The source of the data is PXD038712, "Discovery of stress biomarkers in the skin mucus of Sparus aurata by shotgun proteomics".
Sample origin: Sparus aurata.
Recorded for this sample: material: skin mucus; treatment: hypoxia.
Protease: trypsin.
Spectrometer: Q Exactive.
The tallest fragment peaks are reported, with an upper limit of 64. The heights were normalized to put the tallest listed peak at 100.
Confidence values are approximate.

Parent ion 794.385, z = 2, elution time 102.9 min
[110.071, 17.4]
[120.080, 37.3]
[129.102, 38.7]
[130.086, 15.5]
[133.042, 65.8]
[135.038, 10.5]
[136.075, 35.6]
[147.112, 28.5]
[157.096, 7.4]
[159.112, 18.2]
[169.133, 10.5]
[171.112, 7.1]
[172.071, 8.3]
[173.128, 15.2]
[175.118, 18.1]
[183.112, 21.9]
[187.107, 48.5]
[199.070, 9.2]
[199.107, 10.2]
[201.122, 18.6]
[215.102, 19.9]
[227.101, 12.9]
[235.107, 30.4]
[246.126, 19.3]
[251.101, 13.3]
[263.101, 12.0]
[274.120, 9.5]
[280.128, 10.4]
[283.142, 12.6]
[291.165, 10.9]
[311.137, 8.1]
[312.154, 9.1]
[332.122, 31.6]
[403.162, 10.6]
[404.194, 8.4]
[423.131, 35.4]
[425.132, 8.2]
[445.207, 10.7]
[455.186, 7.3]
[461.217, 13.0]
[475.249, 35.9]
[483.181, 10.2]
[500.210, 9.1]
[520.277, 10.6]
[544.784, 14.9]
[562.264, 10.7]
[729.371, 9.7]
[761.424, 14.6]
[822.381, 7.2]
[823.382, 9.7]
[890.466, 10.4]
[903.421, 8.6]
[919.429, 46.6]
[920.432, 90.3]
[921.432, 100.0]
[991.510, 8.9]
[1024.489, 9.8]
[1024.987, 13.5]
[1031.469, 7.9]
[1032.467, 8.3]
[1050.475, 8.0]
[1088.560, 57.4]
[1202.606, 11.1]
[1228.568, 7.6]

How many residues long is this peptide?
Residue count: 14.

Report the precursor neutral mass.
The expression (m/z − 1.00728) × 2 evaluates to 1586.755 Da.

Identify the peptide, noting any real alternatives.
DVGNNPTELQEMLK [99%]

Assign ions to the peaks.
129.102  y1-H2O
130.086  y1-NH3
147.112  y1
187.107  a2
215.102  b2
483.181  b5-NH3
500.210  b5
520.277  y4
544.784  y9^2+
761.424  y6
890.466  y7
991.510  y8
1050.475  b10-H2O
1088.560  y9
1202.606  y10

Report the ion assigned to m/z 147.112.
m/z: 147.112 | Ion: y1 | Description: the last residue (K), charge 1+

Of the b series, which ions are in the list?
b2 and b5.

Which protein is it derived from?
Membrane palmitoylated protein 2 (pals2b, A0A671XIS7), residues 235 to 248.

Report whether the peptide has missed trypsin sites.
Zero missed sites.